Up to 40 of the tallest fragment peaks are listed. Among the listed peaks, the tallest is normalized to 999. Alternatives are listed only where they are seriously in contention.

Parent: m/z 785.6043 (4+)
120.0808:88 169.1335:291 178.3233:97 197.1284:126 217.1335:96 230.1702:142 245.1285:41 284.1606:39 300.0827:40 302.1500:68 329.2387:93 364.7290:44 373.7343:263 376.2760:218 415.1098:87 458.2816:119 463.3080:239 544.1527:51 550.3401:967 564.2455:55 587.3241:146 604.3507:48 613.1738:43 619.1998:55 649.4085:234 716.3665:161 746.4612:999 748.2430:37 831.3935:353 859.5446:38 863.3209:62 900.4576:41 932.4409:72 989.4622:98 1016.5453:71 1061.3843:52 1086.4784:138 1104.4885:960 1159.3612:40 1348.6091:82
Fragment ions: immonium F 120.0808, int PV-CO 169.1335, int PV 197.1284, int PF-CO 217.1335, tag ion 230.1702, int PF 245.1285, int PVS 284.1606, int PFG 302.1500, b1 329.2387, y5-H2O++ 364.7290, y5++ 373.7343, y1 376.2760, b2 458.2816, y2 463.3080, y3 550.3401, int PFGFD 564.2455, b3 587.3241, y4 649.4085, b4 716.3665, y5 746.4612, b5 831.3935, y6 859.5446, b6 932.4409, b7 989.4622, b8-H2O 1086.4784, b8 1104.4885, b10 1348.6091
Top hit: (+229.16)-VEEEDTGDPFGFDS(+79.97)DDESLPVSSK(+229.16)
Assignment confidence: 0.60
Alternatives: (+229.16)-VEEEDTGDPFGFDSDDES(+79.97)LPVSSK(+229.16) - 0.40
Same sequence; the site is what is uncertain.
Source protein: Wings apart-like protein homolog (Wapl, Q65Z40); Organism: Mus musculus; Neutral mass: 3138.388 Da

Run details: The specimen is from Mus musculus. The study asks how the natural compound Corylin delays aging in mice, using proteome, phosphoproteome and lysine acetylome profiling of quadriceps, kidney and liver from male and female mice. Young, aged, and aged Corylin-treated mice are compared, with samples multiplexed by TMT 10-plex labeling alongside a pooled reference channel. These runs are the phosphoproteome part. Sample conditions: strain: C57BL/6J; material: quadriceps muscle; extract: TiO2 phosphopeptide enrichment (acetyl-lysine flow-through); sex: male; mixed groups: young, aged, aged + Corylin, pooled reference. The sample was digested using trypsin. These spectra were measured on Orbitrap Fusion Lumos.